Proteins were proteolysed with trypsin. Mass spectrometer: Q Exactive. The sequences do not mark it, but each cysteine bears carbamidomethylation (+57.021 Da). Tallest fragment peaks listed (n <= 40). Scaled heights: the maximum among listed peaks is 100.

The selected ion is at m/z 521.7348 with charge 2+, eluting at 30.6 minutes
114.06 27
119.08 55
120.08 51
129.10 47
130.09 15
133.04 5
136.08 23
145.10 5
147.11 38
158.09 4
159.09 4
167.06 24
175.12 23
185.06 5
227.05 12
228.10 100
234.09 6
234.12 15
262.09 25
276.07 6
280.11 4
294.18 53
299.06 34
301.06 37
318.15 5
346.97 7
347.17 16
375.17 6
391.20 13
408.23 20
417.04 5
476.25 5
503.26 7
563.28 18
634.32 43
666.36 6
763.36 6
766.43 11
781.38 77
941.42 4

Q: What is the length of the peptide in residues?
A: It contains 9 residues.

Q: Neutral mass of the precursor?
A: Multiplying (m/z − 1.00728) by 2 gives a neutral mass of 1041.455 Da.

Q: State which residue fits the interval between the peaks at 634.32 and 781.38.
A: The difference is 147.06, which corresponds to phenylalanine (F), residue mass 147.07.

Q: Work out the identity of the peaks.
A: 120.08 [immonium F], 133.04 [immonium C(cam)], 158.09 [y1-NH3], 175.12 [y1], 234.09 [a2], 262.09 [b2], 391.20 [y7^2+], 476.25 [y4], 563.28 [y5], 634.32 [y6], 781.38 [y7], 941.42 [y8]

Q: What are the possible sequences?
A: TCFASATER
ID confidence: 0.99
Runners-up: none

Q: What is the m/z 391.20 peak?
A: Identity of m/z 391.20: y7^2+ - the last 7 residues (FASATER), charge 2+.

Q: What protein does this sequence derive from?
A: Proteasome subunit beta (LOC101266585, K4BB06), residues 187 to 195.

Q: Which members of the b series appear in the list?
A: b2.

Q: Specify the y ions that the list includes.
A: y1, y4, y5, y6, y7 and y8.